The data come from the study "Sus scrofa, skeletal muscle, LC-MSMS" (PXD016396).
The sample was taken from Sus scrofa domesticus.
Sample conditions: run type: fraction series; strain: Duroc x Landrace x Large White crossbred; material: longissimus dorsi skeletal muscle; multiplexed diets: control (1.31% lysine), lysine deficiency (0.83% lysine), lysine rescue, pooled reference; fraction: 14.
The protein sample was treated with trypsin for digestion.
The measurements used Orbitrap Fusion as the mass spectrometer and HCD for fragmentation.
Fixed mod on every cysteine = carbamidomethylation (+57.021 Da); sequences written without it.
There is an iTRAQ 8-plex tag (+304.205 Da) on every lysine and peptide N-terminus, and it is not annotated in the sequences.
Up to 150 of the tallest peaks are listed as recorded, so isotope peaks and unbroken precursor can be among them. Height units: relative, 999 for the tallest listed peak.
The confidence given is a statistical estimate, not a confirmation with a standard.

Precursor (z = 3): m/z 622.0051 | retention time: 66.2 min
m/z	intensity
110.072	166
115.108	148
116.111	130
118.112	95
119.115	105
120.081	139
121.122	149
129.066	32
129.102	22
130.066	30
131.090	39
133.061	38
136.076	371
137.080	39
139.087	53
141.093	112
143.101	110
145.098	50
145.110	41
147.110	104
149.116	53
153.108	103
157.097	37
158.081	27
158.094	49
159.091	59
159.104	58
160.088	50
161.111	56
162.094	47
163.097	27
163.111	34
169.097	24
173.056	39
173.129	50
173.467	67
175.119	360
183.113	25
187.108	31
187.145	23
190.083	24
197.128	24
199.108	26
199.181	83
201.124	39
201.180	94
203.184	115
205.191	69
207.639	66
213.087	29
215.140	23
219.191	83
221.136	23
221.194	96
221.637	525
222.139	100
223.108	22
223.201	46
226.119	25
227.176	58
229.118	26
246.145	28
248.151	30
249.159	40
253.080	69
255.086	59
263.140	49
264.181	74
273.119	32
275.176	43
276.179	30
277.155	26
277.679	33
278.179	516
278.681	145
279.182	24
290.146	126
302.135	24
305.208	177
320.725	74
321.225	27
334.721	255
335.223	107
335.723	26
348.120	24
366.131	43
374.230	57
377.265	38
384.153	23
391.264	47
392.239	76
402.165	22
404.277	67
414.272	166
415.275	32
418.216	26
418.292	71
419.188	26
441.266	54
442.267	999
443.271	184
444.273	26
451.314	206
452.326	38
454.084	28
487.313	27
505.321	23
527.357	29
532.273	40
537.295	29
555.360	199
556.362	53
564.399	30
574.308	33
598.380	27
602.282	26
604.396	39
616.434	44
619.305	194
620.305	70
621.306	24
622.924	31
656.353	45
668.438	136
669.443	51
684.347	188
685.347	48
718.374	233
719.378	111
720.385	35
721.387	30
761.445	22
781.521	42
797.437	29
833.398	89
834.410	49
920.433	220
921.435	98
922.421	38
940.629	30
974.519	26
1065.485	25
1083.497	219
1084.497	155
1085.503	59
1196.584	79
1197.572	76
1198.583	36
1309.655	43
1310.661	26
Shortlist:
* HILIYSDVSLEDR (almost certain, 99%)
Modified residues: only the fixed ones; Theoretical neutral mass: 1863.0045 Da; Cleavages seen: 12 of 12; Precursor neutral mass: 1862.993 Da; Order not shown by the fragments: none
Explained peaks: 110.072 -> H immonium; 115.108 -> reporter ion; 116.111 -> reporter ion; 118.112 -> reporter ion; 119.115 -> reporter ion; 121.122 -> reporter ion; 136.076 -> Y immonium; 137.080 -> Y immonium iso1; 158.094 -> y1-17; 169.097 -> int VS-18; 173.129 -> int SL-28; 175.119 -> y1; 183.113 -> int SL-18; 187.108 -> int VS; 199.181 -> int IL-28; 201.124 -> int SL; 221.637 -> b1^2; 222.139 -> b1^2 iso1; 227.176 -> int IL; 249.159 -> int IY-28; 273.119 -> y2-17; 277.155 -> int IY; 278.179 -> b2^2; 278.681 -> b2^2 iso1; 279.182 -> b2^2 iso2; 290.146 -> y2; 302.135 -> int SDV; 334.721 -> b3^2; 335.223 -> b3^2 iso1; 335.723 -> b3^2 iso2; 348.120 -> int YSD-18; 366.131 -> int YSD; 391.264 -> b4^2; 402.165 -> y3-17; 414.272 -> a1; 415.275 -> a1 iso1; 419.188 -> y3; 442.267 -> b1; 443.271 -> b1 iso1; 444.273 -> b1 iso2; 527.357 -> a2; 532.273 -> y4; 555.360 -> b2; 556.362 -> b2 iso1; 602.282 -> y5-17; 619.305 -> y5; 620.305 -> y5 iso1; 621.306 -> y5 iso2; 668.438 -> b3; 669.443 -> b3 iso1; 718.374 -> y6; 719.378 -> y6 iso1; 720.385 -> y6 iso2; 721.387 -> y6 iso3; 781.521 -> b4; 833.398 -> y7; 920.433 -> y8; 921.435 -> y8 iso1; 1065.485 -> y9-18; 1083.497 -> y9; 1084.497 -> y9 iso1; 1085.503 -> y9 iso2; 1196.584 -> y10; 1309.655 -> y11; 1310.661 -> y11 iso1